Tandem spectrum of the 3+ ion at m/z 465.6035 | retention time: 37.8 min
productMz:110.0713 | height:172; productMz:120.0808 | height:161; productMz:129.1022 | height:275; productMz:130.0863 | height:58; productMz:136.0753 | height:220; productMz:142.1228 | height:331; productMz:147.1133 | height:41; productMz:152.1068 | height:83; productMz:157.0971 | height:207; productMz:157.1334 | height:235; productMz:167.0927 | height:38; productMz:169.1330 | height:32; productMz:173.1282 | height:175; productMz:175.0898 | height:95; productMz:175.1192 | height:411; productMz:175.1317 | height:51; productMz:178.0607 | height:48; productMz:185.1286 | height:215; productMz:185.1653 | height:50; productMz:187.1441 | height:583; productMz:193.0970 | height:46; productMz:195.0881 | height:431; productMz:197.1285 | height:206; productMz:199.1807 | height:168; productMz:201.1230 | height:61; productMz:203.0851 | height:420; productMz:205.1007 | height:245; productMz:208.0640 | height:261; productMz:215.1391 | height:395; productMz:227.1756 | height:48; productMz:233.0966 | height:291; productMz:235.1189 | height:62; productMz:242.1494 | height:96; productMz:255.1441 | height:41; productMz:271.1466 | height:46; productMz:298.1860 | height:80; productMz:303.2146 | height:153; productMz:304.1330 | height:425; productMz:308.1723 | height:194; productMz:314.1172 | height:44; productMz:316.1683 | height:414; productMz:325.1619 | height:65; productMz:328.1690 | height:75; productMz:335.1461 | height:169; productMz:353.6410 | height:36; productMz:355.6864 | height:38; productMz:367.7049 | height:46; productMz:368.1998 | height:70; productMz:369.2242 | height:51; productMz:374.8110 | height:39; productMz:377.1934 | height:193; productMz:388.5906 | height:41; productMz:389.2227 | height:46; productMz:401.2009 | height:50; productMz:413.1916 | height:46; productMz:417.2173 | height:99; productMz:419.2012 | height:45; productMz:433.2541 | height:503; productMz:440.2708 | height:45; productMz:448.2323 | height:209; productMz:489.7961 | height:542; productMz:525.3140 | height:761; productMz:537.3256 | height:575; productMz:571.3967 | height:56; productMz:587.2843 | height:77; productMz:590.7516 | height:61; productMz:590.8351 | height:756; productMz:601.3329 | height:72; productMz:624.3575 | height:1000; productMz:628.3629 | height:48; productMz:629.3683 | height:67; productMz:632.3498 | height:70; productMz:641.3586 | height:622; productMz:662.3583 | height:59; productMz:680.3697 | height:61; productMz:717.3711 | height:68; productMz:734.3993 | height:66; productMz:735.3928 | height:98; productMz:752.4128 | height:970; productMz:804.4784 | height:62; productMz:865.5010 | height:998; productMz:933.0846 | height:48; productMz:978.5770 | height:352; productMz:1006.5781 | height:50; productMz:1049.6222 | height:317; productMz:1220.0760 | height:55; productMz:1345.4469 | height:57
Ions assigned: y1 175.12; y2 303.21; y3 440.27; y4 537.33; y5 624.36; y6 752.41; y7 865.50; y7^2+ 433.25; y8 978.58; y8^2+ 489.80; y9 1049.62; y9^2+ 525.31; y10^2+ 590.84; y11^2+ 641.36; b2 215.14; b4 417.22; y6-H2O 734.40; y6-NH3 735.39; y6-H2O^2+ 367.70; y6-NH3^2+ 368.20; y11-H2O^2+ 632.35; b2-H2O 197.13; b3-H2O 328.17; a2 187.14; a4 389.22; int AI-CO 157.13; int MA-CO 175.09; int AI 185.13; int IL-CO 199.18; int MA 203.09; int TM-CO 205.10; int IL 227.18; int TM 233.10; int PH 235.12; int LQ 242.15; int TMA 304.13; int MAI 316.17; Imm-H 110.07
Top candidate: ITMAILQSPHKR
Reliability: 0.99
Theoretical neutral mass: 1393.7864 Da
Mass error: +1.6 ppm
Bond coverage: 11 of 11
Neutral mass: 1393.789 Da
Order taken from the database: none

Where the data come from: The sample under study is from Homo sapiens. The experiment used HCD for fragmentation.